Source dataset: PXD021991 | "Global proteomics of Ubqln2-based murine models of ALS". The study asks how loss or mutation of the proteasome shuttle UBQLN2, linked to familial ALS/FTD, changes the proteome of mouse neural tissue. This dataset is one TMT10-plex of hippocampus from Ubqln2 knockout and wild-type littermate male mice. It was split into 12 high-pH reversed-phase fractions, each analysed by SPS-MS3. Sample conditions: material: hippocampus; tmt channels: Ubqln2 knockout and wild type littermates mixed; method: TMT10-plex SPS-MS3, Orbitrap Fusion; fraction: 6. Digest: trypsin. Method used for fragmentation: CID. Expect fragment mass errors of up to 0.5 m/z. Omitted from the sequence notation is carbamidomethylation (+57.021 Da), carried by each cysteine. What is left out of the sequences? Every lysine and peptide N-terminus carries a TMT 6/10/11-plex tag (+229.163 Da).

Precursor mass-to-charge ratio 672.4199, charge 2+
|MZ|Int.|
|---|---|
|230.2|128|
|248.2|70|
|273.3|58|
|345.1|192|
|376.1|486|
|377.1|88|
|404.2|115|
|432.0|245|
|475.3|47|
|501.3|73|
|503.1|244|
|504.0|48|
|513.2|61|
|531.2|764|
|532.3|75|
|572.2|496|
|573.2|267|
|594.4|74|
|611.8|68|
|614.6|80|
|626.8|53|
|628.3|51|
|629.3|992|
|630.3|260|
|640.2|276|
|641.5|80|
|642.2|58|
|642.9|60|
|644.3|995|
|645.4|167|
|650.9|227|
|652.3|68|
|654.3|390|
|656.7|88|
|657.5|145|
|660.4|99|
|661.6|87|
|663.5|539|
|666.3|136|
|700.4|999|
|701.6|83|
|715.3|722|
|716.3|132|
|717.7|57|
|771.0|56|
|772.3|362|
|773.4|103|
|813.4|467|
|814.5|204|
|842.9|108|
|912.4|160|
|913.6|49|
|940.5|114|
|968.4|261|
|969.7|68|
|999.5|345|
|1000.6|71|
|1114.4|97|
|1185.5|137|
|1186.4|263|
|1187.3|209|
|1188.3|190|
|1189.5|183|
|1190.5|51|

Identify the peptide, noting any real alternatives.
  DSVIAGPVK - high

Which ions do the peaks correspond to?
700.4 y5+, 644.3 b4+, 629.3 y4+, 531.2 b3+, 715.3 b5+, 663.5 p-H2O++, 572.2 y3+, 376.1 y1+, 813.4 y6+, 772.3 b6+, 999.5 y8+, 968.4 b8+, 630.3 y4+ iso1, 432.0 b2+, 503.1 a3+, 814.5 y6+ iso1, 345.1 b1+, 645.4 b4+ iso1, 912.4 y7+, 716.3 b5+ iso1, 404.2 a2+, 940.5 a8+, 773.4 b6+ iso1, 377.1 y1+ iso1, 532.3 b3+ iso1, 1000.6 y8+ iso1, 513.2 b3-H2O+, 913.6 y7+ iso1, 475.3 y2+

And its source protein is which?
Coronin-2A (Coro2a, Q8C0P5, Mus musculus), residues 166 to 174.

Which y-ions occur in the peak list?
y1, y2, y3, y4, y5, y6, y7 and y8.

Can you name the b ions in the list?
b1, b2, b3, b4, b5, b6 and b8.

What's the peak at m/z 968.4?
mz=968.4; ion=b8+; description=the first 8 residues (DSVIAGPV), charge 1+